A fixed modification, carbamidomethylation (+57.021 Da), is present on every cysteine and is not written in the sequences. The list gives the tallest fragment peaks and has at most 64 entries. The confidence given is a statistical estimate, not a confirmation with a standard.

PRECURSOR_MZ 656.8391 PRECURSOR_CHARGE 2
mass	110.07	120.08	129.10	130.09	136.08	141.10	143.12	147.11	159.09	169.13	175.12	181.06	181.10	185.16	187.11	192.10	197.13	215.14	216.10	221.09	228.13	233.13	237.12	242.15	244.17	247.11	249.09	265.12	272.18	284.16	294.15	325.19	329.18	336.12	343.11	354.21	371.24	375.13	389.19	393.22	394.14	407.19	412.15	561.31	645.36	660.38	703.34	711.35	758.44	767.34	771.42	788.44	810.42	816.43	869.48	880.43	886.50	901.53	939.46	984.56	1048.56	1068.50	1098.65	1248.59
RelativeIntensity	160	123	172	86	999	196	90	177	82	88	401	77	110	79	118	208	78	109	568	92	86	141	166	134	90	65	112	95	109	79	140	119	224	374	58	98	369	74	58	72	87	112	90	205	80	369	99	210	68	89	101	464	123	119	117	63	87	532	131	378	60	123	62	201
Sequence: YTM[Oxidation]LQVW[Trp->Kynurenin]PVR (0.90)
Mods: oxidation on M3 and oxidation to kynurenine on W7
Monoisotopic mass: 1311.6645 Da
Mass error: -0.7 ppm
Cleavages seen: 7 of 9
Measured neutral mass: 1311.664 Da
Order not shown by the fragments: Y1-T2, P8-V9
Identified fragments: 136.08 (Imm-Y); 901.53 (y7); 788.44 (y6); 175.12 (y1); 984.56 (y8-CH4SO); 371.24 (y3); 660.38 (y5); 561.31 (y4); 237.12 (a2); 771.42 (y6-NH3); 354.21 (y3-NH3); 265.12 (b2); 412.15 (b3); 394.14 (b3-H2O); 159.09 (Imm-W); 247.11 (b2-H2O); 1048.56 (y8); 389.19 (internal M[Oxidation]LQ)

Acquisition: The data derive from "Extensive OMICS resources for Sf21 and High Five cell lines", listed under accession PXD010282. Species listed for the study: Spodoptera frugiperda and Trichoplusia ni. Recorded for this sample: strain: Sf21; material: cells; extract: tryptic peptides, high pH reversed-phase prefractionated; method: MaxQuant Andromeda peak list, HCD FTMS. The digesting enzyme was trypsin. These are deconvoluted peaks, so an ion of higher charge, the precursor included, can appear at its 1+ m/z.